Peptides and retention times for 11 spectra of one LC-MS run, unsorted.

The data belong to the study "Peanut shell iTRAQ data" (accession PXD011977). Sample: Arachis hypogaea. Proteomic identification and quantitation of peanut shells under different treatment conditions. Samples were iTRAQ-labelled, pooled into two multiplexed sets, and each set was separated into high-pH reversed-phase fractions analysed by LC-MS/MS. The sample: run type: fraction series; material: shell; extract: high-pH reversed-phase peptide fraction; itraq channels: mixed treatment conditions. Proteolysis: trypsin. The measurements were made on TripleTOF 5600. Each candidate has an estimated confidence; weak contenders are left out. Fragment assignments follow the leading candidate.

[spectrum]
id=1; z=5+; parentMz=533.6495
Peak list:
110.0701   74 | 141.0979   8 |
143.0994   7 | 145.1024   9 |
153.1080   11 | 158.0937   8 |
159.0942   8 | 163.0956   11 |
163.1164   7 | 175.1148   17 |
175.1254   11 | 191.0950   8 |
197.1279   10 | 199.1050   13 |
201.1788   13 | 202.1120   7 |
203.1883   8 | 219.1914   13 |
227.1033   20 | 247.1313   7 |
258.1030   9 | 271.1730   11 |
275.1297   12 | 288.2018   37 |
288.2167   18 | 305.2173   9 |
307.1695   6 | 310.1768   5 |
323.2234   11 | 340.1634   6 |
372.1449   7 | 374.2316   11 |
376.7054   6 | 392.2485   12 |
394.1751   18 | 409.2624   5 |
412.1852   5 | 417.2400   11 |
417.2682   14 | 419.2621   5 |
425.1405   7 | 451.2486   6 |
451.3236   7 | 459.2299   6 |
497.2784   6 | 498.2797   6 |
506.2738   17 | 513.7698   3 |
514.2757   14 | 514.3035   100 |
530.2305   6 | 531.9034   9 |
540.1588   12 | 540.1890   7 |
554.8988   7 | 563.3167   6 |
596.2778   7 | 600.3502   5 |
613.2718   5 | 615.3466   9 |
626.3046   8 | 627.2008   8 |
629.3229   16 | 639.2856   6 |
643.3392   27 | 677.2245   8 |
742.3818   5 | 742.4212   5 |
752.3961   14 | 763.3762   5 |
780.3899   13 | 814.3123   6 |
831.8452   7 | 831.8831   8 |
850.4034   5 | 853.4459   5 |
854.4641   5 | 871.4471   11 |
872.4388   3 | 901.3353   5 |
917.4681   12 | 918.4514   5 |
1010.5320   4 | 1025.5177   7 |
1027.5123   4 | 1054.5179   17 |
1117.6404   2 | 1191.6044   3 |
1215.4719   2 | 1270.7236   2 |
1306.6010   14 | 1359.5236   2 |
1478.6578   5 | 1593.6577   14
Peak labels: H immonium 110.0701 | y(1)-NH3 158.0937 | int. PE-CO 199.1050 | int. PE 227.1033 | y(2)-NH3 271.1730 | y(2) 288.2018 | b(1) 392.2485 | int. HHH 412.1852 | y(3) 417.2400 | int. HDGD 425.1405 | b(5)(2+) 459.2299 | y(4)-NH3 497.2784 | y(4) 514.3035 | b(11)(3+) 531.9034 | a(3) 615.3466 | y(5) 629.3229 | b(3) 643.3392 | y(6) 742.4212 | b(4)-NH3 763.3762 | b(4) 780.3899 | b(12)-H2O(2+) 831.8452 | y(7)-H2O 853.4459 | y(7) 871.4471 | b(5) 917.4681 | b(6) 1054.5179 | b(7) 1191.6044 | b(8) 1306.6010 | b(10) 1478.6578 | b(11) 1593.6577
Putative peptide: [iTRAQ8plex]-SNHHHHHDGDDSIEIDPELR
Est. probability: 99%
RT: 6.5 min

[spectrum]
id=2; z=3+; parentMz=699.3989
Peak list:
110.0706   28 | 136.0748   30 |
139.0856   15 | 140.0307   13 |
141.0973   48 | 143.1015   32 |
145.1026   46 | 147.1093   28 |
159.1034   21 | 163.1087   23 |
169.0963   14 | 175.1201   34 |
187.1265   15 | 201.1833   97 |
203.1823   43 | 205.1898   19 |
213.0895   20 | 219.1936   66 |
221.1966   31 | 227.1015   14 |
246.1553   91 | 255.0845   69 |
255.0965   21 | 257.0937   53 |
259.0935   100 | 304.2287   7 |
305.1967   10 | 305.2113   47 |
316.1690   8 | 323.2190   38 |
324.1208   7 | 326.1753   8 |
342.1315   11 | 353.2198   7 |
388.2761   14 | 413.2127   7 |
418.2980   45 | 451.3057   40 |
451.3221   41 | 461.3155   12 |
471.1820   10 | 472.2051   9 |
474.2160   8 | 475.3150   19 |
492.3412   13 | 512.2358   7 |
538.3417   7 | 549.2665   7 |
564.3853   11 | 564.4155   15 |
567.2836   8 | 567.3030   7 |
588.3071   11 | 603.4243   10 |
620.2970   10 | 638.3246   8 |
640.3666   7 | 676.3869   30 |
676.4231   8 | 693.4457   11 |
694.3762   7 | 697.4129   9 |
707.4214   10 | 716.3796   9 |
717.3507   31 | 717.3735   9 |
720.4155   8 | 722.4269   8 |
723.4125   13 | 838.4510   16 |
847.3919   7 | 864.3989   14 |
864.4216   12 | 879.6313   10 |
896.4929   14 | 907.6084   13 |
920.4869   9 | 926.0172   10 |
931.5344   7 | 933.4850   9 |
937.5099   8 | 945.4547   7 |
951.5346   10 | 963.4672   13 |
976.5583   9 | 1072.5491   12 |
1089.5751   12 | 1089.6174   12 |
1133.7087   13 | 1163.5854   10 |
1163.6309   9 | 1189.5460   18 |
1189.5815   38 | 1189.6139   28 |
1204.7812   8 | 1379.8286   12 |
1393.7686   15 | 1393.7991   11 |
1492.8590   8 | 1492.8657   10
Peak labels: y(1) 175.1201 | y(2) 246.1553 | tag ion 305.2113 | b(1) 418.2980 | b(2) 475.3150 | y(5) 549.2665 | y(6) 620.2970 | y(7) 717.3507 | y(8)-NH3 847.3919 | y(8) 864.4216 | a(3) 879.6313 | b(3) 907.6084 | b(12)(2+) 926.0172 | b(5) 1133.7087 | y(11) 1189.5815 | b(7) 1379.8286
Putative peptide: [iTRAQ8plex]-LGK[iTRAQ8plex]PEVFPASTDAR
Est. probability: 99%
RT: 14.8 min

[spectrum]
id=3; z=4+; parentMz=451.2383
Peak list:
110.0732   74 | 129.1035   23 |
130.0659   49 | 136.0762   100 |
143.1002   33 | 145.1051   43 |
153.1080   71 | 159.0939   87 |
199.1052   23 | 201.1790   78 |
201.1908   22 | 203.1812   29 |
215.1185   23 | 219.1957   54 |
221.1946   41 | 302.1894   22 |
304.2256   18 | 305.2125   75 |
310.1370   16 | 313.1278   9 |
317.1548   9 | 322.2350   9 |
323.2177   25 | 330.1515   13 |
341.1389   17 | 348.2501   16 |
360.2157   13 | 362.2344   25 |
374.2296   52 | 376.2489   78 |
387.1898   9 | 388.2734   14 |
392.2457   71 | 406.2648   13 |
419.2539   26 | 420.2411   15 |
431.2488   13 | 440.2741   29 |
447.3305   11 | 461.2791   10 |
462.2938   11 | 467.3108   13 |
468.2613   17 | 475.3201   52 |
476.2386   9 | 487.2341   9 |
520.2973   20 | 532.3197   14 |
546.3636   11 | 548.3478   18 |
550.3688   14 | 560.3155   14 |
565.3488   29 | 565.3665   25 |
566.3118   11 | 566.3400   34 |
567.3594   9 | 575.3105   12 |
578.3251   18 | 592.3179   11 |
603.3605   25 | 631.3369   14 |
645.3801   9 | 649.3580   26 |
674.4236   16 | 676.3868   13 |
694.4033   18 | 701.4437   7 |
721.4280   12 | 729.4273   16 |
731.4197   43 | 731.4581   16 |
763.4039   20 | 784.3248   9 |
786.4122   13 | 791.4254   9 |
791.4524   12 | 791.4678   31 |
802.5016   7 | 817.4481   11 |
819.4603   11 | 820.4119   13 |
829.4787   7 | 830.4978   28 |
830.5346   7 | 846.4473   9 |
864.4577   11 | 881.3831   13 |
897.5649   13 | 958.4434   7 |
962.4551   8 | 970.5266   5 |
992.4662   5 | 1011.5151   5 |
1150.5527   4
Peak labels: W immonium 159.0939 | tag ion 305.2125 | b(1) 392.2457 | y(6)(2+) 520.2973 | b(2)-H2O 560.3155 | y(2) 565.3665 | b(2) 578.3251 | b(3) 649.3580 | y(3)-H2O 676.3868 | y(3) 694.4033 | b(4) 763.4039 | y(4) 791.4524 | b(5)-H2O 846.4473 | b(5) 864.4577 | b(6) 1011.5151
Putative peptide: [iTRAQ8plex]-SWANTFPENK[iTRAQ8plex]
Est. probability: 99%
RT: 17.1 min

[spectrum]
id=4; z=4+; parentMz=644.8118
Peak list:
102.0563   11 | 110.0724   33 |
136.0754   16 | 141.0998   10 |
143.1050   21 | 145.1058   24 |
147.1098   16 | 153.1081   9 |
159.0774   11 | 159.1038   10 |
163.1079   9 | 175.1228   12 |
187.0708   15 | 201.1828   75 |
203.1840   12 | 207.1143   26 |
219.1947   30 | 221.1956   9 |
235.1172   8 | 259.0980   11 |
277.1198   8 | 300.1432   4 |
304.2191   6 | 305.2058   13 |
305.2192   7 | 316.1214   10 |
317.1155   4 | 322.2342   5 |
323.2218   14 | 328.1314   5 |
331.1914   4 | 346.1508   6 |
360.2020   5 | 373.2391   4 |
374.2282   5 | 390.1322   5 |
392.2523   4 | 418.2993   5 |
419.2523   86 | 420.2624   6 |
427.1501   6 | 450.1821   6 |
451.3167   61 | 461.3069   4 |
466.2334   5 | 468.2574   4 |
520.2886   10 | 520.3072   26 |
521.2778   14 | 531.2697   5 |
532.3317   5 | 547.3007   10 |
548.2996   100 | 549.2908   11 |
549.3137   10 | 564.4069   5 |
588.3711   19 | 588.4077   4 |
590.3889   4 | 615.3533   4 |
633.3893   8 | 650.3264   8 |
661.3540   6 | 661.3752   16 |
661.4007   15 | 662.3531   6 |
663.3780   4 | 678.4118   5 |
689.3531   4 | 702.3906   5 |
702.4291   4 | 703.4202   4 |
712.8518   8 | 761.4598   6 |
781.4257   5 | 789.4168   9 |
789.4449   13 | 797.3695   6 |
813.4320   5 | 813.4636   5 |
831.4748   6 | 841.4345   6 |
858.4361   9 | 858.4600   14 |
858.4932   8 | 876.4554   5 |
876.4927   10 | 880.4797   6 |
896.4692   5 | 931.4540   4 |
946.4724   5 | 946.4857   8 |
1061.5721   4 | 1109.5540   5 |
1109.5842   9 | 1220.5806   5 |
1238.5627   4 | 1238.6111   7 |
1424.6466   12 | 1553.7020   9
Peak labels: E immonium 102.0563 | H immonium 110.0724 | Y immonium 136.0754 | b(1) 419.2523 | y(1) 451.3167 | a(2) 520.3072 | b(2)-NH3 531.2697 | b(2) 548.2996 | y(2) 588.3711 | a(3) 633.3893 | b(3) 661.3752 | y(3) 702.4291 | b(4) 789.4449 | y(4)-H2O 813.4636 | y(4) 831.4748 | b(5)-H2O 858.4600 | b(5) 876.4554 | y(5) 946.4857 | y(6) 1109.5540 | y(7)-H2O 1220.5806 | y(7) 1238.6111 | y(9) 1424.6466 | y(10) 1553.7020
Putative peptide: [iTRAQ8plex]-NELQSFEGEEYDENHK[iTRAQ8plex]
Est. probability: 99%
RT: 15.3 min

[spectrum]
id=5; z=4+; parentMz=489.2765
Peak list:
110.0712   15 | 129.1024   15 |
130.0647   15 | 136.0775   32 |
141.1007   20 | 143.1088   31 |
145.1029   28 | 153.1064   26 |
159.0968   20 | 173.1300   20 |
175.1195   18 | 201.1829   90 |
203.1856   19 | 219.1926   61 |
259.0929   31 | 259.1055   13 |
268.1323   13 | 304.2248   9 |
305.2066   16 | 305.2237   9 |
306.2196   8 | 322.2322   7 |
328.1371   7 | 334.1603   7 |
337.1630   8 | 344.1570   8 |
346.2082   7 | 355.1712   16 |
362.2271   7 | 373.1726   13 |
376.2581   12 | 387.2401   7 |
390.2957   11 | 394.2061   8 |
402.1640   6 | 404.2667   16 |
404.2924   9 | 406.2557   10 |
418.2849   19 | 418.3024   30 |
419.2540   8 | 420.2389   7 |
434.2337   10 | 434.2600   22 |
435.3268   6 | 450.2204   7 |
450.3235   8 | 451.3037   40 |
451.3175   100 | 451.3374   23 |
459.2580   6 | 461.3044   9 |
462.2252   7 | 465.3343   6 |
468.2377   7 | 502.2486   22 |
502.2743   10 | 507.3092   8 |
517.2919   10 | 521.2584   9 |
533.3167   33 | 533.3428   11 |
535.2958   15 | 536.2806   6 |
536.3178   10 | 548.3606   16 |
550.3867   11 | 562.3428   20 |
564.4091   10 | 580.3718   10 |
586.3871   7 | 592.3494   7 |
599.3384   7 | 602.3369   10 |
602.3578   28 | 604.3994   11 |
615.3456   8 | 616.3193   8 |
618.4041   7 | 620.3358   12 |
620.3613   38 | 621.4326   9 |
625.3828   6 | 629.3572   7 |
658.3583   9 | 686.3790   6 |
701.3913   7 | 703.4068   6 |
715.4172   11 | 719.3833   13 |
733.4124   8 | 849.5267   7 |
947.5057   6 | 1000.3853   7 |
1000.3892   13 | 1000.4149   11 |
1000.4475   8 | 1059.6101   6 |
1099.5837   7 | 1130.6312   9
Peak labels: int. PSTS 373.1726 | a(1) 390.2957 | b(1) 418.3024 | y(1) 451.3175 | b(2) 533.3167 | y(2) 564.4091 | a(3) 592.3494 | b(3)-H2O 602.3369 | y(9)-H2O(2+) 602.3578 | y(3)-NH3 604.3994 | b(3) 620.3613 | y(3) 621.4326 | b(4)-H2O 715.4172 | y(5) 849.5267
Putative peptide: [iTRAQ8plex]-IDSIPSTSLDGIK[iTRAQ8plex]
Est. probability: 98%
RT: 26.9 min

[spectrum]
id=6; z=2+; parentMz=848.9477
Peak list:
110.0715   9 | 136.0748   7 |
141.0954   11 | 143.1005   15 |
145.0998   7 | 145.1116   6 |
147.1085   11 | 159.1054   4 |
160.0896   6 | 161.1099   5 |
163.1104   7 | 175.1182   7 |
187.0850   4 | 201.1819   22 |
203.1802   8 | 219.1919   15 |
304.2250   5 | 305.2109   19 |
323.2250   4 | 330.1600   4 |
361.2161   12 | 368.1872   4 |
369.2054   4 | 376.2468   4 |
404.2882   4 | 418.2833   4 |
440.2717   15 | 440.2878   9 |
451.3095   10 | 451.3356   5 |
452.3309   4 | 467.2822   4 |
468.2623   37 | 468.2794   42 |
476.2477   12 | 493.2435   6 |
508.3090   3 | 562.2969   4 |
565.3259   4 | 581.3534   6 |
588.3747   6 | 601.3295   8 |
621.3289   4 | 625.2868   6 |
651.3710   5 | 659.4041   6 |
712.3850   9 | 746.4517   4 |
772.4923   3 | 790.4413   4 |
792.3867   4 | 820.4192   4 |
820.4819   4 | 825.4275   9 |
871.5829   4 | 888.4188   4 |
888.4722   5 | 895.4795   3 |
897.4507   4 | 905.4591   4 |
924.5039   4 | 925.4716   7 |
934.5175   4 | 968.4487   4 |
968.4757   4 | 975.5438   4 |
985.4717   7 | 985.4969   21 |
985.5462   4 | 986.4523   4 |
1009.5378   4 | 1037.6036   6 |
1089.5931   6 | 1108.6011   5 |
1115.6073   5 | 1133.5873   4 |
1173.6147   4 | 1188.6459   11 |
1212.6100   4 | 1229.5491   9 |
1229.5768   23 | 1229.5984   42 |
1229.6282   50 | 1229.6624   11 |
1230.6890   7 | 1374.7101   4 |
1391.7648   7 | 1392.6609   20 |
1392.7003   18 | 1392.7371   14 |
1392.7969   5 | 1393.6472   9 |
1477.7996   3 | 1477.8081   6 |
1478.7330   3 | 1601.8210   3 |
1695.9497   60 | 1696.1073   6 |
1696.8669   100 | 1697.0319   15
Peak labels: Y immonium 136.0748 | y(1) 175.1182 | tag ion 305.2109 | y(3) 361.2161 | a(1) 440.2878 | b(1) 468.2794 | y(4) 476.2477 | y(9)(2+) 493.2435 | b(2) 565.3259 | b(3) 712.3850 | y(9)-NH3 968.4757 | y(9) 985.4969 | y(11)-NH3 1212.6100 | y(11) 1229.6282 | precursor 1696.8669
Putative peptide: [iTRAQ8plex]-YPFPPLSDDVSR
Est. probability: 98%
RT: 27.5 min

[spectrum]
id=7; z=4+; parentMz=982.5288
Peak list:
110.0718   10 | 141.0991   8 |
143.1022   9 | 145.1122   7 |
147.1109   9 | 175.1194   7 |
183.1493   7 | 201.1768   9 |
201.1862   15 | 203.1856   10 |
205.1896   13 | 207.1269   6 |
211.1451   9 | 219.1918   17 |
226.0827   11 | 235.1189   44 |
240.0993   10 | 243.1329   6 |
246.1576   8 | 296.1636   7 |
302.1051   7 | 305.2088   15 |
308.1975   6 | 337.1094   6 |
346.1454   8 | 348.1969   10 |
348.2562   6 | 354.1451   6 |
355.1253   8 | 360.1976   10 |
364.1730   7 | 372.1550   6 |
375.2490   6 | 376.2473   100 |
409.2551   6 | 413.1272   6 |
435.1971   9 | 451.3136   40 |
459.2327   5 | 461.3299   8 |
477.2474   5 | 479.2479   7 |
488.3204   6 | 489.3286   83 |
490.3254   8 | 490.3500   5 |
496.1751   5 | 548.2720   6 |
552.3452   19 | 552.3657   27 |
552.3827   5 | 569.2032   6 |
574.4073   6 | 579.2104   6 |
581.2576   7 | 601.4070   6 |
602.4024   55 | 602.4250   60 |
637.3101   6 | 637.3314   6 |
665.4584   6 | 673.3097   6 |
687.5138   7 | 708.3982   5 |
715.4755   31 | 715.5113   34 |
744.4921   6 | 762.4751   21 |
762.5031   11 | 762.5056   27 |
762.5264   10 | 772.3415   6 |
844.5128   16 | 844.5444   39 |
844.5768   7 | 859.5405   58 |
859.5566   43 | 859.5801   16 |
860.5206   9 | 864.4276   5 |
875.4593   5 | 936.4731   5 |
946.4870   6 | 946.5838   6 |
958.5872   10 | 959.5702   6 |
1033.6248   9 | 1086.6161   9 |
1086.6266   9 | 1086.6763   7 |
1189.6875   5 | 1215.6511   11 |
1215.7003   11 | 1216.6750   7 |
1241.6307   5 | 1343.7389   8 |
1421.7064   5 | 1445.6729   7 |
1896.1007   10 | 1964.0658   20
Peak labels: H immonium 110.0718 | int. PPL 308.1975 | a(1) 348.2562 | b(1) 376.2473 | int. AEPH 435.1971 | y(1) 451.3136 | a(2) 461.3299 | int. EPHI 477.2474 | b(2) 489.3286 | y(2) 552.3657 | b(3) 602.4250 | int. PHIMTG 637.3101 | y(3) 665.4584 | b(4) 715.5113 | y(4)-H2O 744.4921 | y(4) 762.5031 | b(5) 844.5444 | y(5) 859.5566 | y(6) 946.5838 | b(6) 958.5872 | y(7) 1033.6248 | b(7) 1086.6266 | y(9) 1189.6875 | b(8) 1215.7003 | b(9) 1343.7389
Putative peptide: [iTRAQ8plex]-AILLENQEQNGETTLAEPHIMTGVSSPPLTK[iTRAQ8plex]
Est. probability: 99%
RT: 35.4 min

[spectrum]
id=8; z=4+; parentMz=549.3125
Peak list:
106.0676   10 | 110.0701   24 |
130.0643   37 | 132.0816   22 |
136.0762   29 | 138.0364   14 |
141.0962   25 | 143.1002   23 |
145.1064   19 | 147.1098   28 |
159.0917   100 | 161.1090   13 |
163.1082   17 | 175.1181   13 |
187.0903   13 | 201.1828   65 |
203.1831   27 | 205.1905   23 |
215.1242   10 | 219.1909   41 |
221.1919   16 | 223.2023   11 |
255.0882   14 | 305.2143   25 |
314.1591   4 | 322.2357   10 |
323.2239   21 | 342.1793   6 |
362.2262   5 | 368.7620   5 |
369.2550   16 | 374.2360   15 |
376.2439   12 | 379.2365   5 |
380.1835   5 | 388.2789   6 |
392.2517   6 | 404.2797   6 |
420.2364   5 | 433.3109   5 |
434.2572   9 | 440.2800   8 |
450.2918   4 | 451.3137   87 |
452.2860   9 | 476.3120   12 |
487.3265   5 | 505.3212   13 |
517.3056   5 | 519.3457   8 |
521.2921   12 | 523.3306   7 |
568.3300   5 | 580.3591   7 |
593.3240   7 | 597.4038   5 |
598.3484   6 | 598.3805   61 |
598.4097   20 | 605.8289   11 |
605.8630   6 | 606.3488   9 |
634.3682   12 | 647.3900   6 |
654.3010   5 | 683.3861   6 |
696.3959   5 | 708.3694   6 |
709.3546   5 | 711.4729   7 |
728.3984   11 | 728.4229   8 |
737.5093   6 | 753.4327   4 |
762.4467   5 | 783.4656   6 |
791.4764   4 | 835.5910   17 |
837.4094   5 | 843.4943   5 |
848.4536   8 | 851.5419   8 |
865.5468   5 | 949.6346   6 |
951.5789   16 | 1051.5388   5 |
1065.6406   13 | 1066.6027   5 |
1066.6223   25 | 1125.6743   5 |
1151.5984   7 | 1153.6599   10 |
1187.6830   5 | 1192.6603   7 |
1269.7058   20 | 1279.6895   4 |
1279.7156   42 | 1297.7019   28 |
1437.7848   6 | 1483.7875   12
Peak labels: W immonium 159.0917 | b(1)(2+) 369.2550 | y(1) 451.3137 | b(3)(2+) 476.3120 | y(6)(2+) 521.2921 | b(5)-H2O(2+) 568.3300 | y(2) 598.3805 | y(3) 711.4729 | b(1) 737.5093 | b(4) 1066.6223 | b(5) 1153.6599 | b(6)-H2O 1192.6603 | a(7) 1269.7058 | b(7)-H2O 1279.7156 | b(7) 1297.7019 | b(8) 1483.7875
Putative peptide: [iTRAQ8plex]-K[iTRAQ8plex]VDDSGSWIFK[iTRAQ8plex]
Est. probability: 99%
RT: 20.1 min

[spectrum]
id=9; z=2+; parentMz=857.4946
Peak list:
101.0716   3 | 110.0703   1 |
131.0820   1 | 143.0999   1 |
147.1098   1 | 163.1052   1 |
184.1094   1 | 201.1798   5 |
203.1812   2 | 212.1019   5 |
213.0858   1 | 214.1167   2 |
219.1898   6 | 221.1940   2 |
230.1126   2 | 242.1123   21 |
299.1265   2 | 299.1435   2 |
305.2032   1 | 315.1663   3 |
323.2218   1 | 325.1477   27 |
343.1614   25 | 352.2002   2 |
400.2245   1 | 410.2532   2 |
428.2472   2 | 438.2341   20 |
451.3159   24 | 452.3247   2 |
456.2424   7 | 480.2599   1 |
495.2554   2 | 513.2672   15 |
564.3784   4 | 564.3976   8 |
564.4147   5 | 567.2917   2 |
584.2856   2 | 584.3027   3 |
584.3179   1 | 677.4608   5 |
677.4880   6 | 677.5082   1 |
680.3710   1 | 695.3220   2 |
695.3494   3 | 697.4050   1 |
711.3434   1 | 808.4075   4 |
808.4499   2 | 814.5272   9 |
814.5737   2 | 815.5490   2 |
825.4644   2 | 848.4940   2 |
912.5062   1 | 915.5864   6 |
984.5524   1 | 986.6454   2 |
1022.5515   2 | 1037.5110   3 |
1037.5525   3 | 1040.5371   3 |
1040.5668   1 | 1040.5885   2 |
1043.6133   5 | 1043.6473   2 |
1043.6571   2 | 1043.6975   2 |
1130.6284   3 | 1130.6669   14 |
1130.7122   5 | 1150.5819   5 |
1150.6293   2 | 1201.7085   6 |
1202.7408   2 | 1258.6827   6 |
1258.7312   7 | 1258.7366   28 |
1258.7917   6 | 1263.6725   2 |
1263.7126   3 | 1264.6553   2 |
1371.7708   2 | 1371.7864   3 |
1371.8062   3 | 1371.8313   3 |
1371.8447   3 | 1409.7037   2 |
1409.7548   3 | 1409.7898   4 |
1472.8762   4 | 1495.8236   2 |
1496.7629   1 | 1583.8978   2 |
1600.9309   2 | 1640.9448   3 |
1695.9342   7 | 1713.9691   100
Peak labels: Q immonium 101.0716 | H immonium 110.0703 | int. QT-H2O 212.1019 | a(2) 214.1167 | int. QT 230.1126 | b(2) 242.1123 | a(3) 315.1663 | b(3)-H2O 325.1477 | b(3) 343.1614 | int. THL 352.2002 | a(4) 428.2472 | b(4)-H2O 438.2341 | y(1) 451.3159 | b(4) 456.2424 | b(5)-H2O 495.2554 | b(5) 513.2672 | y(2) 564.3976 | b(12)-NH3(2+) 567.2917 | b(6) 584.3027 | y(3) 677.4880 | b(8)-NH3 711.3434 | precursor-H2O(2+) 848.4940 | y(5) 915.5864 | y(6) 986.6454 | b(11) 1037.5110 | y(7) 1043.6473 | y(8) 1130.6669 | b(12) 1150.5819 | y(9) 1201.7085 | y(10) 1258.7366 | b(13) 1263.6725 | y(11) 1371.8313 | y(12) 1472.8762 | y(13)-NH3 1583.8978 | y(13) 1600.9309 | precursor 1713.9691
Putative peptide: [Acetyl]-AQTIGASGATHLIK[iTRAQ8plex]
Est. probability: 99%
RT: 17.0 min

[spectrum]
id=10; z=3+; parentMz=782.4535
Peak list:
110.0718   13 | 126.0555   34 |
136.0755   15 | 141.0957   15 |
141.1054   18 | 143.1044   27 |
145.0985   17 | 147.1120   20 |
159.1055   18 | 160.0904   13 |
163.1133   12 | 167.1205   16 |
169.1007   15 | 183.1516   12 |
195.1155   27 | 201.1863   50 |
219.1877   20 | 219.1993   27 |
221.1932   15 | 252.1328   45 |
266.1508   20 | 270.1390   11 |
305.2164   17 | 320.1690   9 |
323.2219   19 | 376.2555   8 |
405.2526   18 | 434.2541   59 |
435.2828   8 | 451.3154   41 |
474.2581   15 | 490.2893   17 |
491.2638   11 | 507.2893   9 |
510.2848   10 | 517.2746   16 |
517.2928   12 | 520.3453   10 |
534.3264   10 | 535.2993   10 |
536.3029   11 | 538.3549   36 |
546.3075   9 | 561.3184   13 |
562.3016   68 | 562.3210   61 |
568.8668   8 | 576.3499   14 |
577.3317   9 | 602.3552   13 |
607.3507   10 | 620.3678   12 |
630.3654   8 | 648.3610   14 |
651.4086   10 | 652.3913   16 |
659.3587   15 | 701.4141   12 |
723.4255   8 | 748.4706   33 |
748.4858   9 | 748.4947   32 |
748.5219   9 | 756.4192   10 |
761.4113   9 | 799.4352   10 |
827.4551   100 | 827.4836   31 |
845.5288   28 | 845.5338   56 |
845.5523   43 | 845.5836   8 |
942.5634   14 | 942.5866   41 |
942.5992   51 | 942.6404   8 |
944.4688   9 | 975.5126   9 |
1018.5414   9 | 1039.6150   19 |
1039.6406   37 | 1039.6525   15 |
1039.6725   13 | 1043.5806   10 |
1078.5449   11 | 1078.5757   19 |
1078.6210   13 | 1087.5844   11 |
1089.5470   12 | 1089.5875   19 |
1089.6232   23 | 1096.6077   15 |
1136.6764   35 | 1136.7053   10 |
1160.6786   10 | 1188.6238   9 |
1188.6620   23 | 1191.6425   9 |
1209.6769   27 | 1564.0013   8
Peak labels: int. PPA 266.1508 | b(1) 434.2541 | y(1) 451.3154 | y(2)-H2O 520.3453 | a(2) 534.3264 | y(2) 538.3549 | b(2) 562.3210 | int. PATLPP 577.3317 | b(3) 659.3587 | y(4) 748.4858 | b(4) 756.4192 | b(5) 827.4551 | y(5) 845.5338 | y(6) 942.5866 | y(7) 1039.6406 | b(8)-H2O 1078.5757 | b(8) 1096.6077 | y(8) 1136.7053 | b(9) 1209.6769
Putative peptide: [iTRAQ8plex]-EQPPAPATLPPPPPLSK[iTRAQ8plex]
Est. probability: 99%
RT: 19.4 min

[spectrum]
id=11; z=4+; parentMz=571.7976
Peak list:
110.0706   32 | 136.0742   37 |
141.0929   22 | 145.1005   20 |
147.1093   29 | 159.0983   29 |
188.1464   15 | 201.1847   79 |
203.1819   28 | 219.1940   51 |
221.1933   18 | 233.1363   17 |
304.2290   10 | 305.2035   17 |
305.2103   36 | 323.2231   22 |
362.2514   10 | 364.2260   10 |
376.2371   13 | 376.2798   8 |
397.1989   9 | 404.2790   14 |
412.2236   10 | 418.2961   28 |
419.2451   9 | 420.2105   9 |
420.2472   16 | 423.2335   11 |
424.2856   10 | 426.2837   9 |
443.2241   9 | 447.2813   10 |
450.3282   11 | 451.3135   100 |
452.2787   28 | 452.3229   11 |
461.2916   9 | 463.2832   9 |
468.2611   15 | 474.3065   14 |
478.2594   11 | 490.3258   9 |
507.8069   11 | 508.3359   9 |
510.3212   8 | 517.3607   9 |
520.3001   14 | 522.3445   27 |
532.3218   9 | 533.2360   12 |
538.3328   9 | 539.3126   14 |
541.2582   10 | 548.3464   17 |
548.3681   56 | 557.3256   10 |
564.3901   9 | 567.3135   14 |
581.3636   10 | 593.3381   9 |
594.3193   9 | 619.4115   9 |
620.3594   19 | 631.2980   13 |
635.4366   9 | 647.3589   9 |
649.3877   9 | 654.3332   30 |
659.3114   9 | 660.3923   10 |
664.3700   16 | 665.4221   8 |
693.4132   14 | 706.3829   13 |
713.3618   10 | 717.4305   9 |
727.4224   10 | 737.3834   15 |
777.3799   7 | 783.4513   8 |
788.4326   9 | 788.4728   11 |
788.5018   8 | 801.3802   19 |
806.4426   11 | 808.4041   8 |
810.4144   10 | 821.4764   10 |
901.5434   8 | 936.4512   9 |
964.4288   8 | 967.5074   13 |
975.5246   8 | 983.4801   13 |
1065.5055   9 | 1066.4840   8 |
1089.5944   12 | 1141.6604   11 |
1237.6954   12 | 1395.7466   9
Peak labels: Y immonium 136.0742 | tag ion 305.2103 | a(1) 424.2856 | y(1) 451.3135 | b(1) 452.2787 | b(2) 539.3126 | y(2) 548.3681 | precursor-H2O(4+) 567.3135 | b(3) 654.3332 | b(4) 801.3802 | y(5) 821.4764 | b(5) 964.4288 | b(6) 1065.5055 | y(8)-NH3 1089.5944
Putative peptide: [iTRAQ8plex]-FSDM[Oxidation]YTLTIASADPK[iTRAQ8plex]
Est. probability: 99%
RT: 27.9 min